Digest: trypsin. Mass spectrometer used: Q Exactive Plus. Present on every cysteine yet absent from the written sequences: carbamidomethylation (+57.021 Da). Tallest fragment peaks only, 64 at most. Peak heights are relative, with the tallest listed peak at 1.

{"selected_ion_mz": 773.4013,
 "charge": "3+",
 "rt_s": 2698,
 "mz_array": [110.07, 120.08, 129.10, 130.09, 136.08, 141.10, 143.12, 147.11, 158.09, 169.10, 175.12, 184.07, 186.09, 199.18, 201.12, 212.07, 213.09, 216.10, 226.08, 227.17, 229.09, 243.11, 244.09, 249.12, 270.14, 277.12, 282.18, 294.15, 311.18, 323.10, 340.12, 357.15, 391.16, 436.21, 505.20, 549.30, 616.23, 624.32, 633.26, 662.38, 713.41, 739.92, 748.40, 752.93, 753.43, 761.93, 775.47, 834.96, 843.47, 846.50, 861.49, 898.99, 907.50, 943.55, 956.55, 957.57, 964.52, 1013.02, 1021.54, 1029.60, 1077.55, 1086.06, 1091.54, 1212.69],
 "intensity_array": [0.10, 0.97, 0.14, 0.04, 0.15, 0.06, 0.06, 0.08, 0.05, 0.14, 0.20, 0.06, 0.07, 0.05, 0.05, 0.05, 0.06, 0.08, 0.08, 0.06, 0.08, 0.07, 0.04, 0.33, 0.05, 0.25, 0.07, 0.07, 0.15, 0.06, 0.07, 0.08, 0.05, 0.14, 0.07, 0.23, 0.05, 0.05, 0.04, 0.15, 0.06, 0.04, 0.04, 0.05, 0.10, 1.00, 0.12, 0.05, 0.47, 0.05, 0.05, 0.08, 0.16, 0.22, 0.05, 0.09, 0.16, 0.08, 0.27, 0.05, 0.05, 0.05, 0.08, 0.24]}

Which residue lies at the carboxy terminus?
Arginine (R).

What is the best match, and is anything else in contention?
1. FENNQYPGRPATPALILSSSR - secure

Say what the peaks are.
761.93 -> y15^2+, 120.08 -> imm. F, 843.47 -> y16^2+, 249.12 -> a2, 1021.54 -> y19^2+, 277.12 -> b2, 1212.69 -> y12, 549.30 -> y5, 943.55 -> y9, 175.12 -> y1, 907.50 -> y17^2+, 964.52 -> y18^2+, 136.08 -> imm. Y, 662.38 -> y6, 311.18 -> int. PGR, 169.10 -> int. PA, 436.21 -> y4, 775.47 -> y7, 753.43 -> y15-NH3^2+, 1013.02 -> y19-NH3^2+, 229.09 -> int. NN, 216.10 -> int. EN-CO, 226.08 -> int. EN-H2O, 898.99 -> y17-NH3^2+, 282.18 -> int. PAL, 505.20 -> b4, 243.11 -> int. NQ, 713.41 -> y14^2+, 141.10 -> int. PA-CO, 227.17 -> int. LI, 199.18 -> int. LI-CO, 201.12 -> int. LS, 752.93 -> y15-H2O^2+, 834.96 -> y16-NH3^2+, 846.50 -> y8, 391.16 -> b3, 616.23 -> b5-NH3, 270.14 -> int. PAT, 1086.06 -> y20^2+, 1077.55 -> y20-NH3^2+, 158.09 -> y1-NH3, 244.09 -> int. EN, 633.26 -> b5